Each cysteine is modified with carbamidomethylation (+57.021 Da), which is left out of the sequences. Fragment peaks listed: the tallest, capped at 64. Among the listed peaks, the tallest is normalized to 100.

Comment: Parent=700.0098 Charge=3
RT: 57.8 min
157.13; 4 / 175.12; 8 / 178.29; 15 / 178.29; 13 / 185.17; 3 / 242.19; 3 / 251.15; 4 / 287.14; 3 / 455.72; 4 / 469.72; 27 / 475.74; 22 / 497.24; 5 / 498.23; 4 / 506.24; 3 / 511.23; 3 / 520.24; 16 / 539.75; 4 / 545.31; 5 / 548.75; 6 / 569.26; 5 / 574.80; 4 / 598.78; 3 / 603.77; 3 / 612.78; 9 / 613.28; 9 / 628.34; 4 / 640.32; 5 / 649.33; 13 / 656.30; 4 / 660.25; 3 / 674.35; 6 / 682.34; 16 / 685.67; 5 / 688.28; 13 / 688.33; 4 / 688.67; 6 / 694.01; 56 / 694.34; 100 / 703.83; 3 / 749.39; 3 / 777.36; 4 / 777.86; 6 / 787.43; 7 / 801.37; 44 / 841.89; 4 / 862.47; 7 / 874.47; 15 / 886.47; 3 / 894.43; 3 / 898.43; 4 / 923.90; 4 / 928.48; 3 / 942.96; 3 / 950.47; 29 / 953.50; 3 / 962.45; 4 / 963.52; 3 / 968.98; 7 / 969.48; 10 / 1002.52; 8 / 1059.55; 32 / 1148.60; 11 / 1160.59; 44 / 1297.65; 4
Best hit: M[Oxidation]NE[Dehydrated]LMALHTGQSLEQIER
Reliability: possible
Other contenders: MNE[Dehydrated]LM[Oxidation]ALHTGQSLEQIER (unlikely)
Same sequence; the site is what is uncertain.
Observed mass: 2097.008 Da
Ion assignments, taking the likeliest candidate:
157.13; 4 <?> / 175.12; 8 <y1> / 178.29; 15 <?> / 178.29; 13 <?> / 185.17; 3 <?> / 242.19; 3 <?> / 251.15; 4 <internal-LH> / 287.14; 3 <y2-NH3> / 455.72; 4 <?> / 469.72; 27 <b8++> / 475.74; 22 <?> / 497.24; 5 <?> / 498.23; 4 <?> / 506.24; 3 <?> / 511.23; 3 <b9-H2O++> / 520.24; 16 <b9++> / 539.75; 4 <b10-H2O++> / 545.31; 5 <y4> / 548.75; 6 <b10++> / 569.26; 5 <?> / 574.80; 4 <?> / 598.78; 3 <?> / 603.77; 3 <b11-H2O++> / 612.78; 9 <b11++> / 613.28; 9 <b11++ isotope> / 628.34; 4 <?> / 640.32; 5 <y11-H2O++> / 649.33; 13 <y11++> / 656.30; 4 <b12++> / 660.25; 3 <?> / 674.35; 6 <y5> / 682.34; 16 <?> / 685.67; 5 <?> / 688.28; 13 <b6> / 688.33; 4 <?> / 688.67; 6 <?> / 694.01; 56 <precursor-H2O+++> / 694.34; 100 <precursor-NH3+++> / 703.83; 3 <b13-H2O++> / 749.39; 3 <?> / 777.36; 4 <b14++> / 777.86; 6 <b14++ isotope> / 787.43; 7 <y6> / 801.37; 44 <b7> / 841.89; 4 <?> / 862.47; 7 <?> / 874.47; 15 <y7> / 886.47; 3 <?> / 894.43; 3 <?> / 898.43; 4 <?> / 923.90; 4 <?> / 928.48; 3 <?> / 942.96; 3 <?> / 950.47; 29 <?> / 953.50; 3 <?> / 962.45; 4 <b17++> / 963.52; 3 <?> / 968.98; 7 <?> / 969.48; 10 <?> / 1002.52; 8 <y8> / 1059.55; 32 <y9> / 1148.60; 11 <?> / 1160.59; 44 <y10> / 1297.65; 4 <y11>

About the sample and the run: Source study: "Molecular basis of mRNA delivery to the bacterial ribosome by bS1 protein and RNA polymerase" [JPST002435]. Species of origin: Escherichia coli. Recorded for this sample: fraction: peptide SEC fraction 9. Proteins were cut into peptides with trypsin. The fragmentation method was HCD, and the measurements were made on Orbitrap Fusion Lumos.